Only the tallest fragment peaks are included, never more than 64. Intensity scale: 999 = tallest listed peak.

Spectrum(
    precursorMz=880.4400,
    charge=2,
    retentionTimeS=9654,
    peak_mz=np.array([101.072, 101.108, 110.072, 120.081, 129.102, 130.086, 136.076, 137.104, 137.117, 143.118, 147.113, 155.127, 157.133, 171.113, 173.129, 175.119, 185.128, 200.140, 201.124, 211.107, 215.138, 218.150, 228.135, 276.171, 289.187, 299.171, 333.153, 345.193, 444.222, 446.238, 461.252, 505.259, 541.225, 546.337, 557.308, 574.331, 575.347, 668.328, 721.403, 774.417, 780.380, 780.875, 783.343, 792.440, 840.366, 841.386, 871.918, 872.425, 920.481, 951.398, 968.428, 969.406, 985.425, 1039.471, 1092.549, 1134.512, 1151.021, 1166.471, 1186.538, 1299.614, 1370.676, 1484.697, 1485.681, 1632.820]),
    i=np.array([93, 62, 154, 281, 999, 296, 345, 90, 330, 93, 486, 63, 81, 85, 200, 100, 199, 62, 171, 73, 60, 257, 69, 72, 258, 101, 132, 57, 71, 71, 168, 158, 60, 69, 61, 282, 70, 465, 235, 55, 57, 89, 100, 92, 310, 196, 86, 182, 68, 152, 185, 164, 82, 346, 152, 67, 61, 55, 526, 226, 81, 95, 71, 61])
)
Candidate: KFNALFAQGN[+0.9840]YSEAAK (very strong, 99%)
Calculated mass: 1758.8577 Da; Matched intensity: 74%; Protein match: Clathrin heavy chain 1 (CLTC, Q00610); Species: Homo sapiens
Labelled peaks: 101.07 [imm(Q)], 101.11 [a1], 120.08 [imm(F)], 129.10 [y1-H2O], 130.09 [y1-NH3], 136.08 [imm(Y)], 147.11 [y1], 157.13 [int(AL-CO)], 185.13 [int(AL)], 200.14 [y2-H2O], 201.12 [y2-NH3], 218.15 [y2], 276.17 [b2], 289.19 [y3], 299.17 [int(NAL)], 444.22 [b4-NH3], 446.24 [int(FNAL)], 461.25 [b4], 505.26 [y5], 546.34 [a5], 557.31 [b5-NH3], 574.33 [b5], 668.33 [y6], 721.40 [b6], 774.42 [b7-H2O], 783.34 [y7], 792.44 [b7], 840.37 [y8], 871.92 [precursor-NH3++], 951.40 [y9-NH3], 968.43 [y9], 1039.47 [y10], 1092.55 [b10], 1186.54 [y11], 1299.61 [y12], 1370.68 [y13], 1484.70 [y14]

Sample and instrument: The sample material stems from Homo sapiens. Sample details: material: formalin-fixed paraffin-embedded tumor tissue; clinical group: diffuse large B-cell lymphoma; mixed: patient tumor and super-SILAC cell line standard; extract: tryptic peptides, strong anion exchange fractionation. Digestion protease: trypsin. Peptide fragmentation: HCD.